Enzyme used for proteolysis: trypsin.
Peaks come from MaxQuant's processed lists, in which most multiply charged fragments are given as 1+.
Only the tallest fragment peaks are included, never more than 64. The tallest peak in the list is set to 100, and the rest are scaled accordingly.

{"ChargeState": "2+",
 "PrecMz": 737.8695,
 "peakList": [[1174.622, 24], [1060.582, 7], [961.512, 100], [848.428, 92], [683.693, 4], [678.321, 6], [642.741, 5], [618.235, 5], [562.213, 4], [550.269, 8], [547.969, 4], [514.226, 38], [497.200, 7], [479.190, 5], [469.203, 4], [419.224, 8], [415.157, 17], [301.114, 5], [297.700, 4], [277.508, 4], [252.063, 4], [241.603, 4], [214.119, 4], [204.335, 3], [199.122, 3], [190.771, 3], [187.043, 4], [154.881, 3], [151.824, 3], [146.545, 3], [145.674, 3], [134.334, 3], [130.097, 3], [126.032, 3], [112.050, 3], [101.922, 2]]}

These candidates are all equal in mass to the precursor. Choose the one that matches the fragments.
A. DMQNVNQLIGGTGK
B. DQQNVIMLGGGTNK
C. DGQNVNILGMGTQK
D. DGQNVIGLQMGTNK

D - DGQNVIGLQMGTNK. Ion types: b and y; matched: 1 for A, 1 for B, 6 for C and 10 for D.

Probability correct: 99%
Peak assignments:
int(NV): 214.119
b3: 301.114
b4: 415.157
y4: 419.224
b5-17: 497.200
b5: 514.226
y5: 550.269
y6: 678.321
y8: 848.428
y9: 961.512
y10: 1060.582
y11: 1174.622